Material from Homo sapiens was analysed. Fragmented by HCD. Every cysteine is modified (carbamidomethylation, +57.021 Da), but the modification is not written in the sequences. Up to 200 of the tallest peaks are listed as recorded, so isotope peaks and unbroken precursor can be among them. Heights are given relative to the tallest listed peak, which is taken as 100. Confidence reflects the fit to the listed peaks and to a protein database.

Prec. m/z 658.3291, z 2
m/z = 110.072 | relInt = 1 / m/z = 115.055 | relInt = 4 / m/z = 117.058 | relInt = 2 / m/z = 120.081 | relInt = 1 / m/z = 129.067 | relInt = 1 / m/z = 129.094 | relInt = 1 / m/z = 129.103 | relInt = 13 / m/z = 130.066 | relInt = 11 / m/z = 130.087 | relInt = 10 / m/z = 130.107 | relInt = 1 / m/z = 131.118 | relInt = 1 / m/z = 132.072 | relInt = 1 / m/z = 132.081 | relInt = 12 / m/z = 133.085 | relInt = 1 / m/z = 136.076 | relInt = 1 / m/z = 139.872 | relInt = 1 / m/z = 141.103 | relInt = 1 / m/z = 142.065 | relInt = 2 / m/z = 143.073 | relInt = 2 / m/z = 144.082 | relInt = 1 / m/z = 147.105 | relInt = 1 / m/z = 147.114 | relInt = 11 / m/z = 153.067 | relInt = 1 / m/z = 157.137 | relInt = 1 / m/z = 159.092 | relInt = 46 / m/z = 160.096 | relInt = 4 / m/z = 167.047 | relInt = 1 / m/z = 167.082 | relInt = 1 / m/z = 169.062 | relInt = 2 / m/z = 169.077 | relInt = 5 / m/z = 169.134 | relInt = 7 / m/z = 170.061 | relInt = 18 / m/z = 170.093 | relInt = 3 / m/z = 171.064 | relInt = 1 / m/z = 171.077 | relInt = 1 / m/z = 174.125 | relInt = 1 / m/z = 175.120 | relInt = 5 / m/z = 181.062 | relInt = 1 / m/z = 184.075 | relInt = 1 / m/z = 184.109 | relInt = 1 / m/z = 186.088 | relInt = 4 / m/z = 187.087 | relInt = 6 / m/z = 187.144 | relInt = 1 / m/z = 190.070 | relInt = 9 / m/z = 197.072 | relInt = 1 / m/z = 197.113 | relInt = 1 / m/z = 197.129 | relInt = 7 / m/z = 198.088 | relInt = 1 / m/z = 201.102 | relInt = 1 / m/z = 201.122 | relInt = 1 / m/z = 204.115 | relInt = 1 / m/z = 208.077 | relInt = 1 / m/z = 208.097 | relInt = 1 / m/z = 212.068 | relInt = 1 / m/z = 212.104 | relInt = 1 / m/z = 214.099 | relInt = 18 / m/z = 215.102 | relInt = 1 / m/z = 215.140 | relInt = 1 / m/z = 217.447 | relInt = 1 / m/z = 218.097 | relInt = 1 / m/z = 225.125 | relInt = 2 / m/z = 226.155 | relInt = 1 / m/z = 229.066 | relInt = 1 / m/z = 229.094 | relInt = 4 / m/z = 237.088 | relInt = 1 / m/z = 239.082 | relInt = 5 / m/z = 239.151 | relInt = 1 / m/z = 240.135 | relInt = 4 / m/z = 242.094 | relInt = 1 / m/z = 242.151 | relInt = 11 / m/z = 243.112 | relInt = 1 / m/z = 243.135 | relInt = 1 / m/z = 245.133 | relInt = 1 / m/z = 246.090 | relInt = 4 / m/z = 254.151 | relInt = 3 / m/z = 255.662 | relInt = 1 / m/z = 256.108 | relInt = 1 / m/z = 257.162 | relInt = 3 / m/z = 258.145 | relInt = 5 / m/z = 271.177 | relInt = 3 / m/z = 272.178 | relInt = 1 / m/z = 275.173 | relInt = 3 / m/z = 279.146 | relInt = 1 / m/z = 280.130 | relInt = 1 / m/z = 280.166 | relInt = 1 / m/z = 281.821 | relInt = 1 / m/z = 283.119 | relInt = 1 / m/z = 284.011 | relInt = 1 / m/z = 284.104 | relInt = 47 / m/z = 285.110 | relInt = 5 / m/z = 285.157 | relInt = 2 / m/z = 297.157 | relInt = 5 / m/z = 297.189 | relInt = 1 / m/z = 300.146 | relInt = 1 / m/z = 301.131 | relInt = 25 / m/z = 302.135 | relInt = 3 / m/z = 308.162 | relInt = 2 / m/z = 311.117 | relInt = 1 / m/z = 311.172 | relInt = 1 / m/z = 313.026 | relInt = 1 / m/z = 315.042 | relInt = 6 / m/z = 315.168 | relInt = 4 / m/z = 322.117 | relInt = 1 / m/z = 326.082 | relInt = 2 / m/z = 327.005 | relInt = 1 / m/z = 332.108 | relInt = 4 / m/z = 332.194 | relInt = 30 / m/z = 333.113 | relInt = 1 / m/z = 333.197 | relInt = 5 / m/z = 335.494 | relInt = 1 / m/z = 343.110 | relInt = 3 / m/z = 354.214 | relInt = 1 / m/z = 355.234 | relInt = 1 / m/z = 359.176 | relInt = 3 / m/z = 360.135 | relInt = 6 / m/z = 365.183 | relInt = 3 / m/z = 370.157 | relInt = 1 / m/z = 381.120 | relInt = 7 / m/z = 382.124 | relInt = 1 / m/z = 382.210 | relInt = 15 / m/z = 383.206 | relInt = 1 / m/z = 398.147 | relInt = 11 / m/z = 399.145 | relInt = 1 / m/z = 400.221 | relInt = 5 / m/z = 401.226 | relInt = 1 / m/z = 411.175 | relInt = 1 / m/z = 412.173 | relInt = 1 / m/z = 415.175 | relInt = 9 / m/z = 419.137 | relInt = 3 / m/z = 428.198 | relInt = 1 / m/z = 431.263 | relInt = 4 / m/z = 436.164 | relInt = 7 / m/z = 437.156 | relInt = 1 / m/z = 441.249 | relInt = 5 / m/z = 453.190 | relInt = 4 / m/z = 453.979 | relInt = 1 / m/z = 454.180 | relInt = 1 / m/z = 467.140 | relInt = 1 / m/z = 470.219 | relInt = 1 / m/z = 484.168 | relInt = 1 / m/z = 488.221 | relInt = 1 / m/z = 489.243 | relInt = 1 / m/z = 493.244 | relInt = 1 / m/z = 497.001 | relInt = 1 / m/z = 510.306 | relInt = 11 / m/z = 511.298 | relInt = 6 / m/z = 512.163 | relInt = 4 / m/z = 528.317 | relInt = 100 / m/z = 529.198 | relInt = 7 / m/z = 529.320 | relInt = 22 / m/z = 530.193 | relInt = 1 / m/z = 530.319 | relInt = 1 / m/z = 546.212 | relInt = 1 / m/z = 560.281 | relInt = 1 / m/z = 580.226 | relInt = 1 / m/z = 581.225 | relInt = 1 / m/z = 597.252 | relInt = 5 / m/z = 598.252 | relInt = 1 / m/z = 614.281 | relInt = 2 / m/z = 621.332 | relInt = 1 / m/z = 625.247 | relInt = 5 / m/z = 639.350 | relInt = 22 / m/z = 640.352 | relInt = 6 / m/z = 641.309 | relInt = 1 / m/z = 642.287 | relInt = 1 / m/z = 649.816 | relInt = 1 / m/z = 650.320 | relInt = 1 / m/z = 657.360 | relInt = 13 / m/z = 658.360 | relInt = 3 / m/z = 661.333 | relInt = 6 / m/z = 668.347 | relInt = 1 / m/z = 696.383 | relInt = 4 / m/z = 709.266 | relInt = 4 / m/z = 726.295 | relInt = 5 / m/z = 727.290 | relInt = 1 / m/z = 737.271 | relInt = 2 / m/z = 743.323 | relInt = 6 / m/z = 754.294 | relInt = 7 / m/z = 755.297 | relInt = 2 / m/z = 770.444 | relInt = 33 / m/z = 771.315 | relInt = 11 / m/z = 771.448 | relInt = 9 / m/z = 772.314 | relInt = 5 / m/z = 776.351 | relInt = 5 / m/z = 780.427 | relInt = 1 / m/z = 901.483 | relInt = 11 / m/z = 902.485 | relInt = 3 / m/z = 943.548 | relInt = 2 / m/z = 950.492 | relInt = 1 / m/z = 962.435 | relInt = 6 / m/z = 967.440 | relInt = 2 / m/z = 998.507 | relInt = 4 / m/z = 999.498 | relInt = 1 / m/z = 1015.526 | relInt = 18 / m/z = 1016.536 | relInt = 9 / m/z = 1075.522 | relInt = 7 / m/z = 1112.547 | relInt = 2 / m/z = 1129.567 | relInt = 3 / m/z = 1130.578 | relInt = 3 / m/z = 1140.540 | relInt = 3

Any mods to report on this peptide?
Nope.

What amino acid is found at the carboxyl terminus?
Lysine (K).

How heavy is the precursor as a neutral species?
Subtract 1.00728 from the m/z and multiply the result by 2: 1314.644 Da.

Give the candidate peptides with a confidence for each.
WNNMLEPVGQK - 0.99

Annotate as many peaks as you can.
y1: 147.114
y2: 275.173
y3: 332.194
y4: 431.263
y5: 528.317
y7: 770.444
y8: 901.483
y9: 1015.526
y10: 1129.567
b2: 301.131
b3: 415.175
b4: 546.212
y1-H2O: 129.103
y1-NH3: 130.087
y2-H2O: 257.162
y2-NH3: 258.145
y3-NH3: 315.168
y6-H2O: 639.350
y9-NH3: 998.507
y10-NH3: 1112.547
b2-H2O: 283.119
b2-NH3: 284.104
b3-NH3: 398.147
b6-NH3: 771.315
b8-NH3: 967.440
p-NH3^2: 649.816
int. PV-CO: 169.134
int. GQ: 186.088
int. PV: 197.129
int. LE-CO: 215.140
int. NM-CO: 218.097
int. LE-H2O: 225.125
int. NN: 229.094
int. LE: 243.135
int. ML: 245.133
int. NM: 246.090
int. PVG: 254.151
int. VGQ: 285.157
int. NML: 359.176
int. NNM: 360.135
int. PVGQ: 382.210
int. NMLE: 488.221
Imm-W: 159.092
y1-H2O M+1: 130.107
Imm-W M+1: 160.096
b2-NH3 M+1: 285.110
b2 M+1: 302.135
y3 M+1: 333.197
y5 M+1: 529.320
y5 M+2: 530.319
y6-H2O M+1: 640.352
p-NH3^2 M+1: 650.320
y7 M+1: 771.448
b6-NH3 M+1: 772.314
y8 M+1: 902.485
y9 M+1: 1016.536
y10 M+1: 1130.578

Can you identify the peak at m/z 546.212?
For m/z 546.212, the assignment is b4: the first 4 residues (WNNM), charge 1+.

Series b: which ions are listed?
b2, b3 and b4.

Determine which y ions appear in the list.
y1, y2, y3, y4, y5, y7, y8, y9 and y10.